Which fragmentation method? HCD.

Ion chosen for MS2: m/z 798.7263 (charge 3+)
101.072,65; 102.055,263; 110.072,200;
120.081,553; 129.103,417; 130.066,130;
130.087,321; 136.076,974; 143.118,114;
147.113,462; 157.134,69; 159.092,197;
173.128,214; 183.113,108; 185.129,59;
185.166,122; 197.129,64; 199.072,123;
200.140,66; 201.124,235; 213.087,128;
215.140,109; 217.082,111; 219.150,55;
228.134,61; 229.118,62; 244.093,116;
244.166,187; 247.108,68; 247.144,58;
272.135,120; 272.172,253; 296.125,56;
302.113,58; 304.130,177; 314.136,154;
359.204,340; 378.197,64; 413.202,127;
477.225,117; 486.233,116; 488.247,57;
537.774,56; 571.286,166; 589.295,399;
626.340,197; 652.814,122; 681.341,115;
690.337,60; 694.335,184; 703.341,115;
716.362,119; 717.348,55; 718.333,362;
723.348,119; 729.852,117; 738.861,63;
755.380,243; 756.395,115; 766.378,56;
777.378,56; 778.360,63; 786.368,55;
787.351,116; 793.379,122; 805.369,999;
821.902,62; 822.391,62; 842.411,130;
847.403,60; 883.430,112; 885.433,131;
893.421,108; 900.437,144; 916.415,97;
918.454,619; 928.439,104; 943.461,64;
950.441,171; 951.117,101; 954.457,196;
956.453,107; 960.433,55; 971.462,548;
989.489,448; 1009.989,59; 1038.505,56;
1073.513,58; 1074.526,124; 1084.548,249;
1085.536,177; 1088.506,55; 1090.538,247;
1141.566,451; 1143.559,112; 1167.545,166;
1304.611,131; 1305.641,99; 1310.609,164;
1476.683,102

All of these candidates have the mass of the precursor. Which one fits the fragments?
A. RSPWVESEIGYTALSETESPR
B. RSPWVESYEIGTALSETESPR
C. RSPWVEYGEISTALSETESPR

Answer: A
Count of matched b and y ions: 21 for A, 18 for B and 17 for C.

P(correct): 99%
Marked peaks:
  805.369 y7
  136.076 imm Y
  918.454 y8
  971.462 b8
  1141.566 b10
  989.489 y9
  589.295 y5
  718.333 y6
  359.204 y3
  102.055 imm E
  272.172 y2
  1084.548 b9
  1090.538 y10
  755.380 b6
  201.124 int. LS
  173.128 int. LS-28
  626.340 b5
  159.092 imm W
  694.335 b12-18^2
  571.286 b10^2
  314.136 int. ESP
  900.437 y8-18
  842.411 b7
  413.202 b7-17^2
  199.072 int. ES-18
  652.814 b11^2
  477.225 b8-18^2
  729.852 b13-18^2
  787.351 y7-18
  486.233 b8^2
  703.341 b12^2
  217.082 int. ES
  183.113 int. LS-18
  157.134 int. AL-28
  943.461 a8
  378.197 b6^2
  738.861 b13^2
  229.118 int. VE
  185.129 int. AL
  1073.513 y10-17
  488.247 y4
  296.125 int. ESP-18